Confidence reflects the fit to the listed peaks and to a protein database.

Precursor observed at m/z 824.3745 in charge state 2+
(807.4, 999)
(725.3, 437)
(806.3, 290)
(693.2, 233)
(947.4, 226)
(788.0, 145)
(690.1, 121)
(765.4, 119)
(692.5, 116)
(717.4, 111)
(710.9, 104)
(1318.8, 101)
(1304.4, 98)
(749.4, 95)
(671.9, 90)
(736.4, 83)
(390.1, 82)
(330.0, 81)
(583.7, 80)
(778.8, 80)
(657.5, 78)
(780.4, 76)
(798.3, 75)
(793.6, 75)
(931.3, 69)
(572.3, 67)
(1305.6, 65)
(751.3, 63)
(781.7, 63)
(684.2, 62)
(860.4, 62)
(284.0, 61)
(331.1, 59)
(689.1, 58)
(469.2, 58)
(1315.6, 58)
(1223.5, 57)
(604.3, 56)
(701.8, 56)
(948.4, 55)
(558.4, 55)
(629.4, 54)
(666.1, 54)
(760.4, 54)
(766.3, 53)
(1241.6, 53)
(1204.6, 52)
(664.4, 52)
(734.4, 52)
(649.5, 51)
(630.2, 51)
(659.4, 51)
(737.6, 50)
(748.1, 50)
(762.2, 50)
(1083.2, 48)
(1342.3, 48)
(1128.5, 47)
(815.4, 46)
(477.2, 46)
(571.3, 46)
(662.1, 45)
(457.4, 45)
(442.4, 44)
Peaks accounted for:
ion	m/z
y4	390.1
y6 +TL	604.3
y7 +L	717.4
y9 +DD	947.4
y12 +NNE	1304.4
y15++ +GGT	760.4
b7	572.3
b10 +EDD	931.3
b14	1315.6
b8-NH3	684.2
b9-H2O	798.3
b12-NH3	1128.5
y9 isotope	948.4
Interpretation: AGGGTNNEDDLTLGGKE
Confidence: 99%
Chemical formula: C65H106N20O30 | Calculated mass: 1646.7384 Da | Mass error: -2.4 ppm | Explained intensity: 17% | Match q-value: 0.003 | Precursor neutral mass: 1646.734 Da | Peptide ends: one end was not made by the enzyme

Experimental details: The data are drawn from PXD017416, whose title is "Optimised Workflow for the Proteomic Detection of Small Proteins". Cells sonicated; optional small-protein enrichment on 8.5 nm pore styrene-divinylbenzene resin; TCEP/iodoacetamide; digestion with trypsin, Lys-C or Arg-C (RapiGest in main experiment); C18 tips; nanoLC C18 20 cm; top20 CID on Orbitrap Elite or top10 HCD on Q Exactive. The sample: organism: Bacillus subtilis; strain: 168 trp+; material: cells; extract: Arg-C digest; method: LTQ Orbitrap Elite, CID. Proteolysis: trypsin. Peptide fragmentation: CID. Fragment masses are of low resolution, good to about 0.5 m/z.